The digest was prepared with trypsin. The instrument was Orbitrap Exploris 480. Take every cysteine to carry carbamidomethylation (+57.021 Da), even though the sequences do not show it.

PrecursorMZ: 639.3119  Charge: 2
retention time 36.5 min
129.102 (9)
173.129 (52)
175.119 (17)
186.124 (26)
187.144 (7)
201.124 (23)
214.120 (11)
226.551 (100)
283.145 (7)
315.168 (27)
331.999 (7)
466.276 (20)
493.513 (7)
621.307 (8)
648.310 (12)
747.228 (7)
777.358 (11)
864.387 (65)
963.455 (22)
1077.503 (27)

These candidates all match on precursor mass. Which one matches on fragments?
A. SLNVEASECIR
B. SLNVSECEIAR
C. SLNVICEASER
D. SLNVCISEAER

Candidate B, SLNVSECEIAR.

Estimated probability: 0.99
Peak assignments:
y(7)+	864.39
a(2)+	173.13
b(3)+	315.17
y(9)+	1077.50
NV-CO internal	186.12
b(2)+	201.12
y(8)+	963.46
y(1)+	175.12
y(5)+	648.31
y(6)+	777.36
NV internal	214.12